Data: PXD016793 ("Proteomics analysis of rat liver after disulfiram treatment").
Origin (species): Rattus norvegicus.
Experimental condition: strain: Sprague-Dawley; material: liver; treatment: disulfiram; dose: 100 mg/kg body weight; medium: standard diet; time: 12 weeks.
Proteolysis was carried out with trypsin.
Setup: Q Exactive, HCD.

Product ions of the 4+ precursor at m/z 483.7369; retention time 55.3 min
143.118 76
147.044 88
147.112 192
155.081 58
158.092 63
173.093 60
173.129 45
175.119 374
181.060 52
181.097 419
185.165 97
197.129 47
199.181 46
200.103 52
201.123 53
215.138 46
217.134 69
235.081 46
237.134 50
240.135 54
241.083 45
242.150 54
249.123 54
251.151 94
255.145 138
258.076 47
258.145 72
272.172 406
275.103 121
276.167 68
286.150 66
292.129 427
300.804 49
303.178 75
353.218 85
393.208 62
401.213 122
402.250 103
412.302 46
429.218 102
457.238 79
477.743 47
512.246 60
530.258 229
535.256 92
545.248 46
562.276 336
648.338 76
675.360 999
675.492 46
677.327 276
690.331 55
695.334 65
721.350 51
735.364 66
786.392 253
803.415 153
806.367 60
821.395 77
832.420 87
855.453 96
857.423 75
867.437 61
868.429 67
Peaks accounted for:
- 158.092: y1-NH3
- 175.119: y1
- 255.145: y2-NH3
- 272.172: y2
- 401.213: y3
- 429.218: b8++
- 477.743: b9++
- 512.246: y4-H2O
- 530.258: y4
- 677.327: y5
- 806.367: y6
- 857.423: b8
Ranked matches:
  KVSHQGYGPATEFEEPR (prob. 0.99)
Modified residues: none
Formula: C85H126N24O28
Calculated mass: 1930.9173 Da
Precursor error: +0.6 ppm
Explained intensity: 25%
Taxon: Rattus norvegicus
Residues the ladder does not order: K1-G8, A10-T11